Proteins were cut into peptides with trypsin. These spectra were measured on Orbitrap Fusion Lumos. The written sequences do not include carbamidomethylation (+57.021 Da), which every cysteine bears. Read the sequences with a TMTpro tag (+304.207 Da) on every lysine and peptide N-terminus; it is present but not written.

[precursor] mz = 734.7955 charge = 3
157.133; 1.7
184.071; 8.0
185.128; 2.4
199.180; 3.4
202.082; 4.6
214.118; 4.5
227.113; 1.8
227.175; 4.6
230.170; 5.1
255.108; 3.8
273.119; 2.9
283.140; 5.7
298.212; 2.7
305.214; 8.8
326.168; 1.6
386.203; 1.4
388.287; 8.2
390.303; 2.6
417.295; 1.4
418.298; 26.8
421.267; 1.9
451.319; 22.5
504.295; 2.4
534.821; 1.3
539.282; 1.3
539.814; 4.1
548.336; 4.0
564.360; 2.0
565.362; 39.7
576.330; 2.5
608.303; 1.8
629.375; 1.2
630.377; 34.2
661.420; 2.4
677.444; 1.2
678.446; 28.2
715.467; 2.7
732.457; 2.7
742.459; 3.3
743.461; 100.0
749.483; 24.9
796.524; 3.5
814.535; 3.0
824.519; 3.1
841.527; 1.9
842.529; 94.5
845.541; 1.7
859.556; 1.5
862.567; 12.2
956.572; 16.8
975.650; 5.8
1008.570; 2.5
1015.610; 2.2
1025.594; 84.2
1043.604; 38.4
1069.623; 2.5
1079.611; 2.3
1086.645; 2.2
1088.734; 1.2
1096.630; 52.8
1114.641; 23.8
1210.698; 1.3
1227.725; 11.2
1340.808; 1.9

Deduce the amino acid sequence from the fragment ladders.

The uncharged mass of the precursor at m/z 734.7955 (3+) is 2201.365 Da.

y ladder as read from the C-terminus, with water plus a proton (19.018) as the base:
y1 451.319: +432.301 = K(+304.21)
y2 565.362: +114.043 = N
y3 678.446: +113.084 = L/I
y4 749.483: +71.037 = A
y5 862.567: +113.084 = L/I
y6 975.650: +113.083 = L/I
y7 1088.734: +113.084 = L/I
Mass difference, last y ion to MH+: 1113.64 = a gap that this step does not resolve

b series, read from the N-terminus, starting from a proton (1.007):
b1 418.298: +417.291 = L/I with the terminal +304.21
b3 630.377: +212.079 = maybe D + P; order not shown
b4 743.461: +113.084 = L/I
b5 842.529: +99.068 = V
b6 956.572: +114.043 = N
b7 1043.604: +87.032 = S
b8 1114.641: +71.037 = A
b9 1227.725: +113.084 = L/I
b10 1340.808: +113.083 = L/I

What the steps support is L<212.079>LVNSALLLALNK; they leave the rest open. Any L could be I.

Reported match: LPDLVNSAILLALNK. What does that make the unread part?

212.079: PD, 212.080 by calculation
Its calculated mass is 2201.364 Da, and the precursor gives 2201.365.

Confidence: 99%
Identified fragments:
451.319  y1
565.362  y2
678.446  y3
749.483  y4
862.567  y5
975.650  y6
1088.734  y7
418.298  b1
630.377  b3
743.461  b4
842.529  b5
956.572  b6
1043.604  b7
1114.641  b8
1227.725  b9
1340.808  b10
548.336  y2-NH3
661.420  y3-NH3
732.457  y4-NH3
845.541  y5-NH3
824.519  b5-H2O
1025.594  b7-H2O
1096.630  b8-H2O
1210.698  b9-NH3
390.303  a1
715.467  a4
814.535  a5
1015.610  a7
1086.645  a8
157.133  internal AI-CO
184.071  internal NS-H2O
185.128  internal AI
199.180  internal IL-CO
202.082  internal NS
214.118  internal VN
227.175  internal IL
255.108  internal NSA-H2O
273.119  internal NSA
298.212  internal AIL
326.168  internal PDL
386.203  internal NSAI
539.282  internal PDLVN
305.214  tag ion